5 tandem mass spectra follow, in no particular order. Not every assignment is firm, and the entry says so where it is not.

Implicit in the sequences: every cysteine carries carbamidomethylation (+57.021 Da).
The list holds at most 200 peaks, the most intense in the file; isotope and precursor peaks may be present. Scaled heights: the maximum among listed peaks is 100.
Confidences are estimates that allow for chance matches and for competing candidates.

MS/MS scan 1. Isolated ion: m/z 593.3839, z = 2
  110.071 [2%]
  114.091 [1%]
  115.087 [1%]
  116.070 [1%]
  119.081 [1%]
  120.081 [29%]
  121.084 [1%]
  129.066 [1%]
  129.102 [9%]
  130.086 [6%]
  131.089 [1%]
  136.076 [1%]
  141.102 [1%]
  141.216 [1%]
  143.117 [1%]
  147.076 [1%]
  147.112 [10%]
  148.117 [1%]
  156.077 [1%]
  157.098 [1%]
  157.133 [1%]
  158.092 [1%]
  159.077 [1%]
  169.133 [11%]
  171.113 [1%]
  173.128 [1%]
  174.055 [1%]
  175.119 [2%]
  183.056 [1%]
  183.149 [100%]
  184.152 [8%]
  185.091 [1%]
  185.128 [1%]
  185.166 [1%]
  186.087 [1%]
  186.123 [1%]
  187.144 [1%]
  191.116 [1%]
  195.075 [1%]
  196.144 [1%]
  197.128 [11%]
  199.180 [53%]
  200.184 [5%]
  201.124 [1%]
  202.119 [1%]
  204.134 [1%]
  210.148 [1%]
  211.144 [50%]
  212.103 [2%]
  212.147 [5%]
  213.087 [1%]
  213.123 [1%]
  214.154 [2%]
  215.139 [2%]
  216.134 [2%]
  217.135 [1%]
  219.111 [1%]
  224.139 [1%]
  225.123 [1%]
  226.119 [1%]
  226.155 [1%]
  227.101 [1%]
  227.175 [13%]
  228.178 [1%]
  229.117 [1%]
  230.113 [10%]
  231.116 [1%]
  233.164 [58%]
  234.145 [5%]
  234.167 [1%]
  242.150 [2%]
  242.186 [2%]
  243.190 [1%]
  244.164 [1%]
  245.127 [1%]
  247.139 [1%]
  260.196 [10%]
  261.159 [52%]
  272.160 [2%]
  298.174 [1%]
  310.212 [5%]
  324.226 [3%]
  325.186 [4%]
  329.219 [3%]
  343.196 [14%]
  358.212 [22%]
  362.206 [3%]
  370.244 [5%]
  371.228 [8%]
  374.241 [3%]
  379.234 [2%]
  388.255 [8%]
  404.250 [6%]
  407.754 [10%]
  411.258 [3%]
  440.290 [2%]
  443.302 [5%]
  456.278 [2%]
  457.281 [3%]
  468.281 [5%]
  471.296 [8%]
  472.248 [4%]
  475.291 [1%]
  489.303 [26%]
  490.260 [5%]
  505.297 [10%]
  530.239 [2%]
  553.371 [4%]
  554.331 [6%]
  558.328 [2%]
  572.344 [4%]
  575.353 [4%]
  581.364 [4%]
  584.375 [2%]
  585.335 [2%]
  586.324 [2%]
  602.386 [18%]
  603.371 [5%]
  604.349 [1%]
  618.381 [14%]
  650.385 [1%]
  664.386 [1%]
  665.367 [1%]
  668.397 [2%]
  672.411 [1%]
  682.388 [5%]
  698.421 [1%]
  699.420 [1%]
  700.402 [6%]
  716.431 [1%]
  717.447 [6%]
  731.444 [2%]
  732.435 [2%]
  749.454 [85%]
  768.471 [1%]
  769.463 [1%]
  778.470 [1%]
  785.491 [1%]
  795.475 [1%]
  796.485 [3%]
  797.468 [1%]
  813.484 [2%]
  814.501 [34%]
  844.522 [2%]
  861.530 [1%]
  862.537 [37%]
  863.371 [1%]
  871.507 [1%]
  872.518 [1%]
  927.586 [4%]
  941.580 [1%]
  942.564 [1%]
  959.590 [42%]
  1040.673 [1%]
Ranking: {"LLPLFLTQLK": 0.99}
Monoisotopic mass: 1184.7533 Da; Matched intensity: 46%; Precursor neutral mass: 1184.753 Da
Ion assignments:
- 120.081: imm F
- 121.084: imm F M+1
- 129.102: y1-H2O
- 130.086: y1-NH3
- 131.089: y1-NH3 M+1
- 147.112: y1
- 148.117: y1 M+1
- 199.180: a2
- 200.184: a2 M+1
- 227.175: b2
- 228.178: b2 M+1
- 242.186: y2-H2O
- 243.190: y2-H2O M+1
- 260.196: y2
- 324.226: b3
- 325.186: internal LTQ-H2O
- 343.196: internal LTQ
- 358.212: internal PLF
- 362.206: internal FLT
- 370.244: y3-H2O
- 371.228: y3-NH3
- 374.241: internal LFL
- 388.255: y3
- 456.278: internal LTQL
- 471.296: y4-H2O
- 475.291: internal LFLT
- 489.303: y4
- 572.344: internal PLFLT
- 584.375: b5
- 602.386: y5
- 700.402: internal PLFLTQ
- 731.444: y6-H2O
- 749.454: y6
- 844.522: y7-H2O
- 862.537: y7
- 941.580: y8-H2O
- 942.564: y8-NH3
- 959.590: y8

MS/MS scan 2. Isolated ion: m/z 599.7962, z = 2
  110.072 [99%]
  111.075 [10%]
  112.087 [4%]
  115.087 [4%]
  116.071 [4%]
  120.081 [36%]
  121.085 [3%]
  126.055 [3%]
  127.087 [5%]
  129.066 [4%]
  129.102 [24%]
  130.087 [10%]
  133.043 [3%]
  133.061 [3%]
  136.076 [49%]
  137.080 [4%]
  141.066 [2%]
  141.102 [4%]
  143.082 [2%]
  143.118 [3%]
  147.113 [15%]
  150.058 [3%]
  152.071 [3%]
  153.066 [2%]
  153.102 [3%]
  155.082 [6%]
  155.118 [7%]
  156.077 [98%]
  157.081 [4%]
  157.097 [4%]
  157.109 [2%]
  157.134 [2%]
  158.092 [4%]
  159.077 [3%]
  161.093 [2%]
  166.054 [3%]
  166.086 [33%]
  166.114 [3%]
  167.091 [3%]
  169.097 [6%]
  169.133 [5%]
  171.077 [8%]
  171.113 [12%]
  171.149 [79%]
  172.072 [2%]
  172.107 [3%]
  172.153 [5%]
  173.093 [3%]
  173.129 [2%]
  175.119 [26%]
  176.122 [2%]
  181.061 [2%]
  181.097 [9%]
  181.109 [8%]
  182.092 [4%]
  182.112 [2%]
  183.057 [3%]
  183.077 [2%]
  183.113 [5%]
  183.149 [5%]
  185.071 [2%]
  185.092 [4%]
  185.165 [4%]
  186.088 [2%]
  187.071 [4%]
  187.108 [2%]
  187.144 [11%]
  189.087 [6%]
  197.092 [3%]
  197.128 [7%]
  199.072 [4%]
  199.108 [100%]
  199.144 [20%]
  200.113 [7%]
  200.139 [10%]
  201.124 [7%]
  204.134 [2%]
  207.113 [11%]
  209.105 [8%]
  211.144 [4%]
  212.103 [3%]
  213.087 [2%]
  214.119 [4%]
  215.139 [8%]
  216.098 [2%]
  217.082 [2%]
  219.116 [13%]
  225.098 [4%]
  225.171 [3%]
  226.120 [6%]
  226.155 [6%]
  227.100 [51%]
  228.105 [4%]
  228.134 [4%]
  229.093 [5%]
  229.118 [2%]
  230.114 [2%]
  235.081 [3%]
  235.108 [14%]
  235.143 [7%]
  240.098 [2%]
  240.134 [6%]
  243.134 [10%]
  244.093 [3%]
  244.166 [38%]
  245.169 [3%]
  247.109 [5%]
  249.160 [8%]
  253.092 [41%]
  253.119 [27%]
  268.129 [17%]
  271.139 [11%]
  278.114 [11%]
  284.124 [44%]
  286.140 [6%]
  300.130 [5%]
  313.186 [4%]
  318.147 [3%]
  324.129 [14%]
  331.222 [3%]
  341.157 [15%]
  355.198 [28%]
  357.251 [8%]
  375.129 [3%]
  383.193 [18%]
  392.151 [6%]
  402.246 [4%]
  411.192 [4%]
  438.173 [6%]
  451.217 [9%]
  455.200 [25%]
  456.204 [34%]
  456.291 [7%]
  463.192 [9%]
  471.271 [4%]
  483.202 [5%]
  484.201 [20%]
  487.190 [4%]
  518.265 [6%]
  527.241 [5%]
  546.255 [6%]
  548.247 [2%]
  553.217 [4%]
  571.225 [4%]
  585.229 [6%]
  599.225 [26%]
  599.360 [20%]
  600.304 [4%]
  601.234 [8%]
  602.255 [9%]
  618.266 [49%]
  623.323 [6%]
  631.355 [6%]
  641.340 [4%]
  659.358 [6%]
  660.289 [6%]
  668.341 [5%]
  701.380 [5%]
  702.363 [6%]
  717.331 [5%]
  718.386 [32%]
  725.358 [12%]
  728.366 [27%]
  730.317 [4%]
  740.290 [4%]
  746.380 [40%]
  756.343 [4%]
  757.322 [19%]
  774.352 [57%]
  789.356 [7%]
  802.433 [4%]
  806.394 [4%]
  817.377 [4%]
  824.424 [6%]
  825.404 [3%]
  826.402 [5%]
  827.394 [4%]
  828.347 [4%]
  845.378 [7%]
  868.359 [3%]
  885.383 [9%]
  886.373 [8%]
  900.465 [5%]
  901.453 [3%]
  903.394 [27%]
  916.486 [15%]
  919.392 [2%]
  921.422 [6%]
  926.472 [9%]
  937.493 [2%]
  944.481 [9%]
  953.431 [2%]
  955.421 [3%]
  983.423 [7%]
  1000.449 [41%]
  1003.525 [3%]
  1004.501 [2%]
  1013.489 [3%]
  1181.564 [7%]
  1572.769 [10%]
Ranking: {"VVPEGVYNNAH": 0.99}
Monoisotopic mass: 1197.5778 Da; Matched intensity: 36%; Precursor neutral mass: 1197.578 Da
Ion assignments:
- 110.072: imm H
- 111.075: imm H M+1
- 136.076: imm Y
- 137.080: imm Y M+1
- 156.077: y1
- 157.081: y1 M+1
- 171.149: a2
- 172.153: a2 M+1
- 199.144: b2
- 209.105: y2-H2O
- 268.129: internal EGV-H2O
- 284.124: internal PEG
- 286.140: internal EGV
- 300.130: internal NNA
- 324.129: y3-NH3
- 341.157: y3
- 383.193: internal VPEG
- 438.173: y4-NH3
- 455.200: y4
- 463.192: internal YNNA
- 546.255: internal PEGVY
- 618.266: y5
- 717.331: y6
- 757.322: y7-NH3
- 774.352: y7
- 885.383: y8-H2O
- 886.373: y8-NH3
- 903.394: y8
- 983.423: y9-NH3
- 1000.449: y9

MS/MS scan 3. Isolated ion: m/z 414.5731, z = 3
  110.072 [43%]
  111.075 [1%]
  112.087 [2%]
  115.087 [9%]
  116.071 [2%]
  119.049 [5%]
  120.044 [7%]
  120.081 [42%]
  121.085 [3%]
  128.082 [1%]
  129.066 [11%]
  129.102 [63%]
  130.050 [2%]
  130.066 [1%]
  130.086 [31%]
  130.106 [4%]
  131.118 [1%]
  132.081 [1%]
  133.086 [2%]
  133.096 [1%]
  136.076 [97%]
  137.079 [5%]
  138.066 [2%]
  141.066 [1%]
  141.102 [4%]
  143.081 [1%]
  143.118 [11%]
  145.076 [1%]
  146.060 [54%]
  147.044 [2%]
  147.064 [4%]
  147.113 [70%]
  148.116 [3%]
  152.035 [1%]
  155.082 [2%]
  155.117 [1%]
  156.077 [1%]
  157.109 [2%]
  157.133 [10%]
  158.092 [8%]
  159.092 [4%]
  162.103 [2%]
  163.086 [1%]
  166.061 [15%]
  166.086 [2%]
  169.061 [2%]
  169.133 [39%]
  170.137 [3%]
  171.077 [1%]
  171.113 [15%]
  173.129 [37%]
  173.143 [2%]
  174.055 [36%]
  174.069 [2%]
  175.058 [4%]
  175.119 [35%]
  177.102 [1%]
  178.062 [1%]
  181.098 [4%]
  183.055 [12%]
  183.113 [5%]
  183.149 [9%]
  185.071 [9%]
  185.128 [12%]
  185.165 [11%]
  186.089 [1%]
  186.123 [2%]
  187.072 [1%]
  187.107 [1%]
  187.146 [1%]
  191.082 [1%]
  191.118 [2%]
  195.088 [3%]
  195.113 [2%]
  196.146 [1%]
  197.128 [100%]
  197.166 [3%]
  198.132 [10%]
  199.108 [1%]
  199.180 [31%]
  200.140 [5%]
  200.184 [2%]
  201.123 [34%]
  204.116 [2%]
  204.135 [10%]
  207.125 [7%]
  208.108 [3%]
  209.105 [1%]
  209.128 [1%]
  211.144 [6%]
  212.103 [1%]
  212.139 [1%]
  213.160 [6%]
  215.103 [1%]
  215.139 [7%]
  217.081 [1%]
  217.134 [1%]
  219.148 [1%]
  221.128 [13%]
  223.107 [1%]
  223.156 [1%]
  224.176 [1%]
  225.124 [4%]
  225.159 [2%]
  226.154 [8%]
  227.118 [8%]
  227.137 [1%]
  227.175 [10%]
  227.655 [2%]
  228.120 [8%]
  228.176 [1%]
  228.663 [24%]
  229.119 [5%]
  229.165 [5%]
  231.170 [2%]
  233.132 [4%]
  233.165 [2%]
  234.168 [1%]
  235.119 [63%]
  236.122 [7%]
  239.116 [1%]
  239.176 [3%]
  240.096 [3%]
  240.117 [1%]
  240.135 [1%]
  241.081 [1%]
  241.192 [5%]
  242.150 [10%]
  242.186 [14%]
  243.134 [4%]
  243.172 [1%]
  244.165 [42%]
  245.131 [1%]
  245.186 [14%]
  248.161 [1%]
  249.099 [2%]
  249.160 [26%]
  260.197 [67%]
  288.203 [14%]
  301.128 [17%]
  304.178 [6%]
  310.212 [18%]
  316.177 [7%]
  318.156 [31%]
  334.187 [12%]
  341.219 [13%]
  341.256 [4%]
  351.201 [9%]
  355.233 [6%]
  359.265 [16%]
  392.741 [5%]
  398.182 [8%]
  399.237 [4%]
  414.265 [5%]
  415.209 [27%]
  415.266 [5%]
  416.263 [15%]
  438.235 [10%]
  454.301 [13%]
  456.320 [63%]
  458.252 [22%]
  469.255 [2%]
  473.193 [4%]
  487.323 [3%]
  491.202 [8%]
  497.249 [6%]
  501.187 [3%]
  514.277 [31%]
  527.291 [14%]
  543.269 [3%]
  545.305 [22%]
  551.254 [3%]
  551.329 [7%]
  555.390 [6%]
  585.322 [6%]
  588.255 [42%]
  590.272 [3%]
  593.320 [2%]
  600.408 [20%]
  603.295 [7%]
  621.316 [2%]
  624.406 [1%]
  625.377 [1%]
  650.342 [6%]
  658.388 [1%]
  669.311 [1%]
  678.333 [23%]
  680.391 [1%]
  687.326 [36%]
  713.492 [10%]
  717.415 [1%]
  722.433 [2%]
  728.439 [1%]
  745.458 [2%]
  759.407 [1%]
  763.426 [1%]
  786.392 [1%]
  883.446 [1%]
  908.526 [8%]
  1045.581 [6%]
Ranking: {"VPHYW(+3.99)VPVLK": 0.45, "VPHYW(+3.99)VPVIK": 0.45}
Precursor neutral mass: 1240.697 Da
Ion assignments under the best match:
- 110.072: imm H
- 111.075: imm H M+1
- 129.102: y1-H2O
- 130.086: y1-NH3
- 136.076: imm Y
- 137.079: imm Y M+1
- 147.113: y1
- 148.116: y1 M+1
- 159.092: imm W
- 169.133: a2
- 170.137: a2 M+1
- 197.128: b2
- 198.132: b2 M+1
- 228.663: y4++
- 229.165: y4++ M+1
- 242.186: y2-H2O
- 243.172: y2-NH3
- 260.197: y2
- 310.212: internal PVL
- 316.177: b3-H2O
- 334.187: b3
- 341.256: y3-H2O
- 359.265: y3
- 398.182: internal PHY
- 456.320: y4
- 469.255: a4
- 491.202: internal HYW(+3.99)
- 497.249: b4
- 555.390: y5
- 588.255: internal PHYW(+3.99)
- 590.272: internal HYW(+3.99)V
- 669.311: b5-H2O
- 687.326: b5
- 728.439: y6-NH3
- 745.458: y6
- 786.392: b6
- 883.446: b7
- 908.526: y7
- 1045.581: y8

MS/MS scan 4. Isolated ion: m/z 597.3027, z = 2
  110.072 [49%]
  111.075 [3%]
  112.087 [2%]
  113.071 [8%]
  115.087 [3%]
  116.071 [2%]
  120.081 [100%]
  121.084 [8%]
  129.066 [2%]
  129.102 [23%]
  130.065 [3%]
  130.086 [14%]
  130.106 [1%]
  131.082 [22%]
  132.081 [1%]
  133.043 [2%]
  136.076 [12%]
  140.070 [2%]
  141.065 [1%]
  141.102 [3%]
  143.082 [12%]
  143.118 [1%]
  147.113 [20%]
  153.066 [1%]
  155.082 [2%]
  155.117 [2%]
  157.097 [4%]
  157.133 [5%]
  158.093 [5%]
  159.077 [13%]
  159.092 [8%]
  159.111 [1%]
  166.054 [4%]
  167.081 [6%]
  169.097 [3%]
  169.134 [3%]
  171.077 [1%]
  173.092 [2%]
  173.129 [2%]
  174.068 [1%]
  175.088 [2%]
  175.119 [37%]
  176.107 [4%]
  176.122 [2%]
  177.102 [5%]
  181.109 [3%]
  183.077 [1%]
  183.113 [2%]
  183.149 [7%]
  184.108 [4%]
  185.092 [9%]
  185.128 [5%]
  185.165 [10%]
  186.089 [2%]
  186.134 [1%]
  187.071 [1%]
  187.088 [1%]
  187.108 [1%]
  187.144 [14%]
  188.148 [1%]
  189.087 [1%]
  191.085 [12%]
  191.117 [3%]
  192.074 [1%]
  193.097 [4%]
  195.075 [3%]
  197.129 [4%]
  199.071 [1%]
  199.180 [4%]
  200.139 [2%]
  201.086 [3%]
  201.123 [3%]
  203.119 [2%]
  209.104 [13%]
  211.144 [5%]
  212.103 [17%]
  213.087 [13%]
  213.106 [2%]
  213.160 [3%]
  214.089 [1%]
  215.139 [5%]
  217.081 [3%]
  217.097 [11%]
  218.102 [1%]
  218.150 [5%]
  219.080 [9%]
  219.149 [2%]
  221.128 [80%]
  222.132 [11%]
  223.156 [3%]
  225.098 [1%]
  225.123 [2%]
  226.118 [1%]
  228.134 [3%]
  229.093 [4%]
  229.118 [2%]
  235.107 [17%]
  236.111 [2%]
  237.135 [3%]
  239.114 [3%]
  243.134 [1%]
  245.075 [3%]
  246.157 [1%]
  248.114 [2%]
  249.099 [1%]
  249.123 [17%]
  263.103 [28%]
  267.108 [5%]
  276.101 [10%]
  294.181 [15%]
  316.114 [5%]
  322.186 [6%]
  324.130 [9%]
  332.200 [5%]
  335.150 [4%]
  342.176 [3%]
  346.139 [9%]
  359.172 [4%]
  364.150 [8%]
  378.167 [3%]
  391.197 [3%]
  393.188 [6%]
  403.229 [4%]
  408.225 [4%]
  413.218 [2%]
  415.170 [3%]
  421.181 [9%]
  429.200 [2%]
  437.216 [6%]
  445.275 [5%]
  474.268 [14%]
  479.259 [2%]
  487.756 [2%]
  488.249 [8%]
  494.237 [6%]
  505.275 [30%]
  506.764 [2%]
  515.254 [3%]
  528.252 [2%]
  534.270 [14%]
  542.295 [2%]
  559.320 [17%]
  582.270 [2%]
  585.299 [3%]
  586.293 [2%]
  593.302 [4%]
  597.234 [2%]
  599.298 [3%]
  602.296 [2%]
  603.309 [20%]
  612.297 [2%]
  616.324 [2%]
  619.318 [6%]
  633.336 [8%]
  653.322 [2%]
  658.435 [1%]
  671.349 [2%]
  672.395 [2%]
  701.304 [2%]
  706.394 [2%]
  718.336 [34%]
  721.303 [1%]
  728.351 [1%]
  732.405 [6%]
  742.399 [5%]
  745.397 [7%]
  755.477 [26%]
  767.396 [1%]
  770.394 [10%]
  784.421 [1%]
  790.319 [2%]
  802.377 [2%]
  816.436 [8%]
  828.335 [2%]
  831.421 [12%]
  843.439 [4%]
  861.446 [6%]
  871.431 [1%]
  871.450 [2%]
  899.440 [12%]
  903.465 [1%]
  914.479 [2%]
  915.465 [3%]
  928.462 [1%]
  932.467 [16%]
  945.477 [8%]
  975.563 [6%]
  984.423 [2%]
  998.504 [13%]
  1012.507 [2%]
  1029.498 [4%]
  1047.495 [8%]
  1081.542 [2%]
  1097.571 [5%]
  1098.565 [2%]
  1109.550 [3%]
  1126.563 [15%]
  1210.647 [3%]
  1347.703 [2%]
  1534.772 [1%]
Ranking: {"TFEAWNNLAK": 0.90}
Monoisotopic mass: 1192.5877 Da; Matched intensity: 27%; Precursor neutral mass: 1192.591 Da
Ion assignments:
- 120.081: imm F
- 121.084: imm F M+1
- 129.102: y1-H2O
- 130.086: y1-NH3
- 130.106: y1-H2O M+1
- 147.113: y1
- 159.092: imm W
- 200.139: y2-H2O
- 201.123: y2-NH3
- 218.150: y2
- 221.128: a2
- 222.132: a2 M+1
- 249.123: b2
- 342.176: internal NNL
- 378.167: b3
- 415.170: internal WNN
- 445.275: y4
- 542.295: y5-NH3
- 559.320: y5
- 745.397: y6
- 816.436: y7
- 945.477: y8
- 1047.495: b9

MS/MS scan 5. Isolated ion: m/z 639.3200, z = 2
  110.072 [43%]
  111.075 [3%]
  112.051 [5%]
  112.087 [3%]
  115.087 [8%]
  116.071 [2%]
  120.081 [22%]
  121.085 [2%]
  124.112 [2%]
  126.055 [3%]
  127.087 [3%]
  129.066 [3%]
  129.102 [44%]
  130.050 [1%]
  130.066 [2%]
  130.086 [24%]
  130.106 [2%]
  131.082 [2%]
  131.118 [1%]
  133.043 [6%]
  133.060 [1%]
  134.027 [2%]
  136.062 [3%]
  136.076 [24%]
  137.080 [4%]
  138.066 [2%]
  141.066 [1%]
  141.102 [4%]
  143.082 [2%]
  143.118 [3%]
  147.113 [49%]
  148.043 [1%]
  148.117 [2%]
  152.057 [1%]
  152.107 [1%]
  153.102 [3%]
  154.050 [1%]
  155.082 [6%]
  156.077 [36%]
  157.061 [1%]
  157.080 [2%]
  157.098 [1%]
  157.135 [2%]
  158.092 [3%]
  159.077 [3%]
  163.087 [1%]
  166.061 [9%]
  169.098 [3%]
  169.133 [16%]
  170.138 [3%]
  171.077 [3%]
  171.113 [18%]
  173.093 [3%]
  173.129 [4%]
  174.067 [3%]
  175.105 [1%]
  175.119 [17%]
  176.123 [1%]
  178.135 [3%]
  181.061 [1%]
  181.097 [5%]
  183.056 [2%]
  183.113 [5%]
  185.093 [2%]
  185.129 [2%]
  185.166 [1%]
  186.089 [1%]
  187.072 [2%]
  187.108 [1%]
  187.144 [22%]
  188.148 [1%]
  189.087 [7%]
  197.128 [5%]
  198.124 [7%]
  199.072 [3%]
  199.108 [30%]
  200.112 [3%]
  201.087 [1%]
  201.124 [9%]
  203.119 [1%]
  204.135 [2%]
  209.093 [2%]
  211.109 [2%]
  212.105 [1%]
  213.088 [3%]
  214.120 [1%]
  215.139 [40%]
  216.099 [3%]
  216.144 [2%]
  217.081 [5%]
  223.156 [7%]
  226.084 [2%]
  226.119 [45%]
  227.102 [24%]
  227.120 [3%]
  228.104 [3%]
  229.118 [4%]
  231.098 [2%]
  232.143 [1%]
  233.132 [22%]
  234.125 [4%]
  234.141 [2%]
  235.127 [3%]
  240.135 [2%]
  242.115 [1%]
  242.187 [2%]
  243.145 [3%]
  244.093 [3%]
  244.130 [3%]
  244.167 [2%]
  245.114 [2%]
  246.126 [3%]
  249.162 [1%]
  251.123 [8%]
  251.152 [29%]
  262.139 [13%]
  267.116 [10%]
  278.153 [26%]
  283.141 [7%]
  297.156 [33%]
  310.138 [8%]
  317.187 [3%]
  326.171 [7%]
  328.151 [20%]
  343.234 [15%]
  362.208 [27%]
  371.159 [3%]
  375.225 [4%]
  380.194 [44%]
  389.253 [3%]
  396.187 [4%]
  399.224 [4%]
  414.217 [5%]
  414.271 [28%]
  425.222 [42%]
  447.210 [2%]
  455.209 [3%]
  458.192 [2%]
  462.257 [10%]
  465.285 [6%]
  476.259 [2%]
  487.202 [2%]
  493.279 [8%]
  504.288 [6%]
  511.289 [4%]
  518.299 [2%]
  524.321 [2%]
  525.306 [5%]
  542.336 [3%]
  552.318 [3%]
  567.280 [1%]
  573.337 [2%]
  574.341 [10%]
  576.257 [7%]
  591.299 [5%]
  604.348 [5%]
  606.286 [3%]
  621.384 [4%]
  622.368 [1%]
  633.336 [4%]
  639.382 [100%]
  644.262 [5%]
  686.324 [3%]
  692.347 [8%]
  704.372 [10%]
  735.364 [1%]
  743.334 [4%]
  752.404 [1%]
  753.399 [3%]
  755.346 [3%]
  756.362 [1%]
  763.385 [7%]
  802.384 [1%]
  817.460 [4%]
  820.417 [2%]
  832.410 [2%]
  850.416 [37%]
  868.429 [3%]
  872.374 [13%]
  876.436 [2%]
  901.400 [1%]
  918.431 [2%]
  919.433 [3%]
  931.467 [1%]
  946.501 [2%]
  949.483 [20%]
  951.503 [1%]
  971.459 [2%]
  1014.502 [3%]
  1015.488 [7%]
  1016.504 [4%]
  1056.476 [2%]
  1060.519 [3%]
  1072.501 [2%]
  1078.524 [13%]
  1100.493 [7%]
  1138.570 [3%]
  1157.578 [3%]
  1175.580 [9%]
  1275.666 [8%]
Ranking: {"DLRNSTESLDK": 0.90}
Monoisotopic mass: 1276.6259 Da; Matched intensity: 13%; Precursor neutral mass: 1276.625 Da
Ion assignments:
- 112.087: imm R-NH3
- 129.102: y1-H2O
- 130.086: y1-NH3
- 147.113: y1
- 148.117: y1 M+1
- 201.124: a2
- 211.109: b2-H2O
- 229.118: b2
- 244.130: y2-H2O
- 245.114: y2-NH3
- 262.139: y2
- 375.225: y3
- 447.210: y8++
- 462.257: y4
- 591.299: y5
- 692.347: y6
- 1016.504: b9

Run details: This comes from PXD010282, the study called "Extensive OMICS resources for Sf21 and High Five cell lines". Organisms in this study: Spodoptera frugiperda and Trichoplusia ni. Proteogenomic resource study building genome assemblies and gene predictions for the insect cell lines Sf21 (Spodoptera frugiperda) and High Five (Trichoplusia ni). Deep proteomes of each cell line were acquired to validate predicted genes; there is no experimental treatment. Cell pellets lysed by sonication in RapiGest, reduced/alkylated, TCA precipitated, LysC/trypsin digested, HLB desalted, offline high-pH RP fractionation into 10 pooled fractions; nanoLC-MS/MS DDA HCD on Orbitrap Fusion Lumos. The digestion used trypsin. Peaks come from MaxQuant's processed lists, in which most multiply charged fragments are given as 1+.